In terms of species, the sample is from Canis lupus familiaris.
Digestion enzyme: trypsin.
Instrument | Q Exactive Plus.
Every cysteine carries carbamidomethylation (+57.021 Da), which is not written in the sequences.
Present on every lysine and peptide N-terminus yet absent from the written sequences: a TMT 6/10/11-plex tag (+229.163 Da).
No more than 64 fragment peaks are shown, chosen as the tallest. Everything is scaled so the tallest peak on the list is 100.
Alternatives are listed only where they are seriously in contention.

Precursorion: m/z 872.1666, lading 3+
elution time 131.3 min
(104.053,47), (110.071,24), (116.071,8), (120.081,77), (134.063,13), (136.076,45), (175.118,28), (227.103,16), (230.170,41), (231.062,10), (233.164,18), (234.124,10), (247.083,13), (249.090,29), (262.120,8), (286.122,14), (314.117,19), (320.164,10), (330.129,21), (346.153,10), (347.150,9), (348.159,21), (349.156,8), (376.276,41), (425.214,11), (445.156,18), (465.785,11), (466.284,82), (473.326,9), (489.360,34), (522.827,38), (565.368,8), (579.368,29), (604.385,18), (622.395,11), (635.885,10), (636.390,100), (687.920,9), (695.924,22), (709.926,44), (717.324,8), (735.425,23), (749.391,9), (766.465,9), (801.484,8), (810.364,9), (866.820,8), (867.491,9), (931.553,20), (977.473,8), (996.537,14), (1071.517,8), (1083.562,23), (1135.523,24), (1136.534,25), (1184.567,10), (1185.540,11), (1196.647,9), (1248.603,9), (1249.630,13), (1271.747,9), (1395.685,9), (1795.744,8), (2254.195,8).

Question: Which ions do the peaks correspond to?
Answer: y1 (376.276); y2 (489.360); y3 (604.385); y4 (735.425); y6 (996.537); y7 (1083.562); y8 (1196.647); b5 (931.553); b5²⁺ (466.284); b6²⁺ (522.827); b7²⁺ (579.368); b8²⁺ (636.390); b9²⁺ (709.926); b10²⁺ (766.465); internal-NF-CO (234.124); internal-NF (262.120); imm(M) (104.053); imm(F) (120.081); cleaved tag (230.170)

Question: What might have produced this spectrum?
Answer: KAGTDLLNFLSNFMDLK
Est. probability: 99%
Alternatives: none in contention

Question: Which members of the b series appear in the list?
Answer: b5, b6, b7, b8, b9 and b10.

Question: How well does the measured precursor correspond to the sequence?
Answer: Since the calculated m/z is 872.1676, the error works out to -1.1 ppm.

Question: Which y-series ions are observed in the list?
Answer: y1, y2, y3, y4, y6, y7 and y8.